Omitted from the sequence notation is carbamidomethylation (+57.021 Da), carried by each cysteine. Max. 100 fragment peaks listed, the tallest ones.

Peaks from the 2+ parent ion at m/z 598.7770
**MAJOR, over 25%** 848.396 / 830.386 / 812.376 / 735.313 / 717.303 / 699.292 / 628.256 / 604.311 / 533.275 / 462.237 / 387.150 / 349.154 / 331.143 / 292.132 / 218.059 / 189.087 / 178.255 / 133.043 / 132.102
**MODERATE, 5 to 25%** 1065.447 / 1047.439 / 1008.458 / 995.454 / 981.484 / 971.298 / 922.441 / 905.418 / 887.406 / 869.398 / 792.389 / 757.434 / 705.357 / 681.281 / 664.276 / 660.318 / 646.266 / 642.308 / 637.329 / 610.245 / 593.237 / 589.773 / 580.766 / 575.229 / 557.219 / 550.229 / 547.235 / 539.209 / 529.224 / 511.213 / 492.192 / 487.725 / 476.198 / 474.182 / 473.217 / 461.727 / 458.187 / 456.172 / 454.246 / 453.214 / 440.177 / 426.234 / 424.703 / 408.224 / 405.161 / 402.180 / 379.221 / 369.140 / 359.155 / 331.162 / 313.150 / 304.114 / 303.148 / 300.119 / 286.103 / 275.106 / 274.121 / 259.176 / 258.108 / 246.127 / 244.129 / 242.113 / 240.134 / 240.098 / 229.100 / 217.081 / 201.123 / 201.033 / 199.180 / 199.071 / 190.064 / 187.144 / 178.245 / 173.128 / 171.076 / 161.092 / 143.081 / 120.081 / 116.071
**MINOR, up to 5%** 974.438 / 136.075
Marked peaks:
y(1): 132.102
imm C(cam): 133.043
AA internal: 143.081
a(2): 161.092
b(2)-H2O: 171.076
b(2): 189.087
GC-CO internal: 190.064
SE-H2O internal: 199.071
SE internal: 217.081
GC internal: 218.059
TAA internal: 244.129
b(3)-H2O: 258.108
y(2)-H2O: 274.121
SES-H2O internal: 286.103
y(2): 292.132
SES internal: 304.114
y(3)-H2O: 331.143
STAA internal: 331.162
y(3): 349.154
b(4)-H2O: 387.150
ALGC internal: 402.180
b(4): 405.161
y(4): 462.237
b(5)-H2O: 474.182
b(5): 492.192
y(5): 533.275
b(6)-H2O: 575.229
p-H2O++: 589.773
b(6): 593.237
y(6): 604.311
b(7)-H2O: 646.266
b(7): 664.276
y(7): 705.357
b(8)-H2O: 717.303
b(8): 735.313
y(8): 792.389
b(9)-H2O: 830.386
b(9): 848.396
b(10)-H2O: 887.406
b(10): 905.418
y(10): 1008.458
b(11)-H2O: 1047.439
b(11): 1065.447
Proposed peptide: STSESTAALGCL, probability 99%
Modifications: only the fixed ones
Calculated mass: 1195.5391 Da
Matched intensity: 64%
Backbone bonds with an ion: 9 of 11
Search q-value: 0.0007
Neutral mass: 1195.539 Da
Termini: one end was not made by the enzyme
Order taken from the database: S1-T2, S3-E4

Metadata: Origin (species): Homo sapiens. Digest: trypsin. Note that the data were acquired on Orbitrap Fusion Lumos with HCD fragmentation.